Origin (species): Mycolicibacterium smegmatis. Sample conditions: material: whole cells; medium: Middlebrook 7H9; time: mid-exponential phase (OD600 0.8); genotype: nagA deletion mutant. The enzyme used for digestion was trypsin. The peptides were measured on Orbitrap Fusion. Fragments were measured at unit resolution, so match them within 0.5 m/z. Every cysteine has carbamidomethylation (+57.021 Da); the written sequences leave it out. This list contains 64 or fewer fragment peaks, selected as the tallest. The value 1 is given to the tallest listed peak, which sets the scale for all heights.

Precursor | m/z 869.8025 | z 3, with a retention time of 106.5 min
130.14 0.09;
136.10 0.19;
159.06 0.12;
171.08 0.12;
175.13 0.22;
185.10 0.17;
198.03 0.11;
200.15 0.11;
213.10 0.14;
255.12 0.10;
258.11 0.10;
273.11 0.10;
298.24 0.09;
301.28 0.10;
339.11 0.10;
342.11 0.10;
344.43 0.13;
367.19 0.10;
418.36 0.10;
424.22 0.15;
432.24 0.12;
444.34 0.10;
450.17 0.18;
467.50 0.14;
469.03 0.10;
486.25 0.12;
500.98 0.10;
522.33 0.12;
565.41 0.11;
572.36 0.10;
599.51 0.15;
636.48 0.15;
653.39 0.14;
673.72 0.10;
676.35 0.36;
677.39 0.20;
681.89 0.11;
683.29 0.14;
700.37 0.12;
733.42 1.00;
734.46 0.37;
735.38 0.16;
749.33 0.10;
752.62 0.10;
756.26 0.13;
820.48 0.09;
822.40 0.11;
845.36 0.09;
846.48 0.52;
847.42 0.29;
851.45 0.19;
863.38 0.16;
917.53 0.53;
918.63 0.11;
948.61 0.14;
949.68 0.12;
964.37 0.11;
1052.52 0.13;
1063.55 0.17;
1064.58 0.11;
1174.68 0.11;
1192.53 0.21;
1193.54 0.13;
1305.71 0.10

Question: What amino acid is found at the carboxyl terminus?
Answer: Arginine (R)

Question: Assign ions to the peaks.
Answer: 159.06 = imm. W; 175.13 = y1; 185.10 = a2; 213.10 = b2; 342.11 = b3; 367.19 = y7(2+); 653.39 = b11(2+); 676.35 = y6; 677.39 = y6 M+1; 681.89 = b12(2+); 733.42 = y7; 734.46 = y7 M+1; 756.26 = b6 or y22(3+); 822.40 = y17(2+); 846.48 = y8; 847.42 = y8 M+1; 917.53 = y9; 918.63 = y9 M+1; 964.37 = b8; 1063.55 = b9; 1174.68 = y12; 1192.53 = b10; 1193.54 = b10 M+1; 1305.71 = b11

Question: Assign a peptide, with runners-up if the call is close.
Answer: IVEWLDHAVELGASGLALGPVFASR, probability 99%

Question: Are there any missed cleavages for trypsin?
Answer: None present.